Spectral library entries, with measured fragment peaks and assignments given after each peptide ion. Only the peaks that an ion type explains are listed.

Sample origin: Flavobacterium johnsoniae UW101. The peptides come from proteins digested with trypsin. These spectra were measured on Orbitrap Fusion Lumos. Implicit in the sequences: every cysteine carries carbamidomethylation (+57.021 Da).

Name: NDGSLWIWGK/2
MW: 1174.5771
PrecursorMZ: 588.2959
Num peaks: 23
129.1020 10 y1-H2O
130.0858 5 y1-NH3
147.1125 17 y1
159.0914 20 immonium W
186.1235 5 y2-H2O
202.0820 26 a2
204.1340 42 y2
213.0503 10 b2-NH3
230.0770 58 b2
270.0723 11 b3-NH3
272.1756 7 internal-LW-CO
287.0990 10 b3
300.1710 17 internal-LW
356.1206 10 b4-H2O
390.2136 100 y3
444.2220 8 internal-GSLW
469.2014 5 b5-H2O
503.2977 31 y4
689.3773 41 y5
802.4611 19 y6
889.4922 11 y7
946.5142 34 y8
1061.5387 9 y9
Assignment confidence: 0.99